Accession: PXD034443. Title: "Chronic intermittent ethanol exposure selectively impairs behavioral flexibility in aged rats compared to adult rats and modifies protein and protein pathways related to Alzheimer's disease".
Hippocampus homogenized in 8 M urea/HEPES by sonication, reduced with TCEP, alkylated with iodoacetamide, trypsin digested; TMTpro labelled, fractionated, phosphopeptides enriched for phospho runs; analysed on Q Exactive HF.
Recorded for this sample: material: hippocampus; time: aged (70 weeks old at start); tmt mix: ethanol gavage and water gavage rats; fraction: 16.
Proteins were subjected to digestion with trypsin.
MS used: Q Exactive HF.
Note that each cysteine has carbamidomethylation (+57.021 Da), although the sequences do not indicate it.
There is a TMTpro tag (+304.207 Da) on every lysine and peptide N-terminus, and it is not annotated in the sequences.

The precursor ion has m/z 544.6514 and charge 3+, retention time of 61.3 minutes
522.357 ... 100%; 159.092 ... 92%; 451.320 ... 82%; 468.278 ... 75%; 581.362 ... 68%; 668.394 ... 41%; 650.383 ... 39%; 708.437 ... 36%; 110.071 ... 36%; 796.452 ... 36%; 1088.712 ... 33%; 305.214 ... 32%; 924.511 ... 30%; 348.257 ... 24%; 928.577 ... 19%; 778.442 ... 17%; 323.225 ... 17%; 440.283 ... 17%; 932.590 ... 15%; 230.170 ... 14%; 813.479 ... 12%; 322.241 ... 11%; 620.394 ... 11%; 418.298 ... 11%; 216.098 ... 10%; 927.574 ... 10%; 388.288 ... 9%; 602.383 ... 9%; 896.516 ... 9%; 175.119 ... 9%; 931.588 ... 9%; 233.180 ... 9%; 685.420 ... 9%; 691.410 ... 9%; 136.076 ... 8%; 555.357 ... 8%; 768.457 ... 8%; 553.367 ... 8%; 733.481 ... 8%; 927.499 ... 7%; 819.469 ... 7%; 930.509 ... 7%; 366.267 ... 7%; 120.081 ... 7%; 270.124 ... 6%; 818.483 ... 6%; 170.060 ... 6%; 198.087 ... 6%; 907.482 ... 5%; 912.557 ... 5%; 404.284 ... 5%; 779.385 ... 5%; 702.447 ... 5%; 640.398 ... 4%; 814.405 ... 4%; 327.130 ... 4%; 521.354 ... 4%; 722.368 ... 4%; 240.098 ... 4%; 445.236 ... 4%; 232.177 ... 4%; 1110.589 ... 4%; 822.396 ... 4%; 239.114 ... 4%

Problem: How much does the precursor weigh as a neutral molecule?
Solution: 1630.932 Da; that is (m/z − 1.00728) times 3.

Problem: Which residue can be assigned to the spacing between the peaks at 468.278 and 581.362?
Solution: Observed difference: 113.084. Matching residue: leucine or isoleucine (L/I). Residue mass: 113.084.

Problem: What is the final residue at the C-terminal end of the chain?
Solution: Lysine, symbol K.

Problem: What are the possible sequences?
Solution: YLSQQWAK (0.99)

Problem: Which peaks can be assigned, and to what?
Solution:
451.320 → y1
522.357 → y2
708.437 → y3
468.278 → b1
581.362 → b2
668.394 → b3
796.452 → b4
924.511 → b5
1110.589 → b6
691.410 → y3-NH3
818.483 → y4-H2O
819.469 → y4-NH3
650.383 → b3-H2O
778.442 → b4-H2O
907.482 → b5-NH3
440.283 → a1
553.367 → a2
640.398 → a3
768.457 → a4
896.516 → a5
198.087 → internal SQ-H2O
216.098 → internal SQ
136.076 → Y immonium
159.092 → W immonium
305.214 → cleaved tag

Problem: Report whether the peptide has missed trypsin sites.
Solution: None.

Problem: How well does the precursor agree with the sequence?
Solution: Expected m/z 544.6516; deviation -0.3 ppm.

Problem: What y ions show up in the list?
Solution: y1, y2 and y3.

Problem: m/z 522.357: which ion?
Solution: The peak at m/z 522.357 is y2: the last 2 residues (AK), charge 1+.